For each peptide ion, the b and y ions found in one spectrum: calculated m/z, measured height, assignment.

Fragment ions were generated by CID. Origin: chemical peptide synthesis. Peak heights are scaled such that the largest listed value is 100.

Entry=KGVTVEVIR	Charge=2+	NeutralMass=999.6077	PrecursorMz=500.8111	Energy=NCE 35
175.119;7 y1
186.124;2 b2
243.158;1 b5++
285.192;6 b3
288.203;3 y2
307.679;1 b6++
308.195;1 y5++
357.213;1 b7++
386.240;3 b4
387.271;13 y3
408.253;1 y7++
485.308;6 b5
516.314;24 y4
614.351;5 b6
615.382;24 y5
713.419;5 b7
716.430;53 y6
815.499;19 y7
826.503;10 b8
872.520;100 y8

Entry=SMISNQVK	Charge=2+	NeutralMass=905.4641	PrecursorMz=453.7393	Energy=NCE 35
147.113;3 y1
219.080;34 b2
246.181;2 y2
288.161;1 y5++
332.164;13 b3
344.703;10 y6++
374.240;1 y3
410.223;3 y7++
419.196;3 b4
488.283;6 y4
533.239;1 b5
575.315;49 y5
661.297;1 b6
688.399;100 y6
760.366;6 b7
819.439;1 y7

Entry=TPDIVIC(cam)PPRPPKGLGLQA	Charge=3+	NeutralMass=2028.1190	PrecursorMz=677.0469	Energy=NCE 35
199.108;1 b2
218.114;1 y2
314.135;8 b3
331.198;1 y3
388.219;1 y4
392.240;2 y8++
427.219;9 b4
440.766;1 y9++
501.303;3 y5
526.287;6 b5
558.325;1 y6
567.343;2 y11++
575.308;5 b10++
615.870;17 y12++
639.371;7 b6
686.420;1 y7
695.885;24 y13++
736.408;1 b13++
752.427;54 y14++
783.472;1 y8
799.402;3 b7
801.961;100 y15++
821.461;3 b15++
849.972;3 b16++
858.503;26 y16++
880.525;2 y9
896.455;2 b8
916.017;45 y17++
964.543;2 y18++
970.543;1 b18++
993.507;1 b9
1036.626;1 y10
1133.679;1 y11
1149.609;1 b10
1230.732;3 y12
1246.661;1 b11
1390.762;1 y13
1503.846;1 y14
1528.830;1 b14
1602.915;1 y15

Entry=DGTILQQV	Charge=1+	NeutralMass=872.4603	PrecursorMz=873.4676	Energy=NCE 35
246.145;1 y2
274.103;1 b3
374.203;17 y3
387.187;8 b4
487.287;27 y4
500.271;23 b5
600.372;10 y5
628.330;55 b6
701.419;3 y6
756.389;100 b7
758.441;2 y7

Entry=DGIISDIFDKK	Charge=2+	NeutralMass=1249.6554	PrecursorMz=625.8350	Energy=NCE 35
275.208;21 y2
286.140;35 b3
383.211;1 y6++
390.235;4 y3
399.224;8 b4
426.727;1 y7++
483.269;39 y8++
486.256;3 b5
537.303;11 y4
539.811;13 y9++
568.322;78 y10++
601.283;9 b6
650.387;23 y5
714.367;10 b7
765.414;21 y6
852.446;100 y7
861.435;6 b8
965.530;73 y8
976.462;15 b9
1078.614;1 y9
1104.557;2 b10
1135.636;1 y10

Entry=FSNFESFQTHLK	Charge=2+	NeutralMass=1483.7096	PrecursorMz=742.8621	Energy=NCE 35
235.108;3 b2
260.197;6 y2
349.151;12 b3
387.219;1 y6++
397.256;9 y3
430.735;1 y7++
495.256;2 y8++
496.219;10 b4
498.303;29 y4
568.790;10 y9++
613.267;5 b10++
625.812;50 y10++
626.362;60 y5
669.328;35 y11++
669.809;35 b11++
712.294;17 b6
773.430;46 y6
859.362;4 b7
860.462;100 y7
987.421;4 b8
989.505;69 y8
1088.468;3 b9
1136.573;28 y9
1225.527;14 b10
1250.616;8 y10
1337.648;3 y11
1338.611;18 b11